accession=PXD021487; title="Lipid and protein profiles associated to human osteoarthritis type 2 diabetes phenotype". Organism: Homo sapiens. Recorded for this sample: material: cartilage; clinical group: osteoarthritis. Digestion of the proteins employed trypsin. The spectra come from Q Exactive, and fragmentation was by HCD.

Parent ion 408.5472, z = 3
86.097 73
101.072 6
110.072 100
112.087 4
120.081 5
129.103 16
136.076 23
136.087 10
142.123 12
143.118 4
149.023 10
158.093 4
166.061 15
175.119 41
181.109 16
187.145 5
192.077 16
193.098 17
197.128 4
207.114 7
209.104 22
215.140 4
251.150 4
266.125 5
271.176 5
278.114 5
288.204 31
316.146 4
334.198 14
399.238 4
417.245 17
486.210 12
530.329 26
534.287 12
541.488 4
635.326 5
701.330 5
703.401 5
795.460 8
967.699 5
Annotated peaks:
ion	m/z
y1 +R	175.119
y2 +L	288.204
y3 +E	417.245
y4 +L	530.329
y5^2+ +H	334.198
b2 +AH	209.104
b3 +G	266.125
b5 +YG	486.210
y1-17	158.093
y2-17	271.176
y3-18	399.238
a2	181.109
HL internal	251.150
GYG internal	278.114
immonium L/I	86.097
immonium H	110.072
immonium R-17	112.087
immonium Y	136.076
Ranked matches:
1. AHGYGAHLELR	confident
Modifications: none | Chemical formula: C54H82N18O15 | Calculated mass: 1222.6207 Da | Precursor error: -0.8 ppm | Explained intensity: 69% | Bonds covered: 8 of 10 | Source protein: Cartilage intermediate layer protein 2 (CILP2, Q8IUL8) | Location: 337-347 | Protein's organism: Homo sapiens | Neutral mass: 1222.620 Da